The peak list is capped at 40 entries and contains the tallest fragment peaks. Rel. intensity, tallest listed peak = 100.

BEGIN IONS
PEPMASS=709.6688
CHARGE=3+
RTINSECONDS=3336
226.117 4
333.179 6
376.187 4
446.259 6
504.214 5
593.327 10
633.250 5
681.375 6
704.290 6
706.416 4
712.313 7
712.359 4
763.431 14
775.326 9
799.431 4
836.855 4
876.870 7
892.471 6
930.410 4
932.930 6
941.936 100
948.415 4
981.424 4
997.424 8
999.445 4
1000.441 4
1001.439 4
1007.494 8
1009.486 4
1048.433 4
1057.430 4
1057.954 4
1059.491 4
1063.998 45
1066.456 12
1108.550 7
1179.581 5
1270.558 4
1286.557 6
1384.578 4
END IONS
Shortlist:
1) MLPQYDEAATDEGIFLDAK	0.99
Calculated mass: 2125.9878 Da | Matched intensity: 69% | Neutral mass: 2125.985 Da | Residues the ladder does not order: M1-L2, P3-A8, D17-K19
Assigned peaks: 226.117 [internal-PQ]; 333.179 [y3]; 376.187 [internal-FLD]; 446.259 [y4]; 593.327 [y5]; 633.250 [internal-PQYDE]; 704.290 [internal-PQYDEA]; 706.416 [y6]; 763.431 [y7]; 892.471 [y8]; 930.410 [b8-H2O]; 932.930 [y17-H2O^2]; 941.936 [y17^2]; 948.415 [b8]; 1001.439 [b9-H2O]; 1007.494 [y9]; 1063.998 [prec^2]; 1108.550 [y10]; 1179.581 [y11]

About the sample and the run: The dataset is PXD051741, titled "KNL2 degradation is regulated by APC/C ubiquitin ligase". Taxon: Arabidopsis thaliana. Protein cleavage by trypsin. Data were collected on maXis.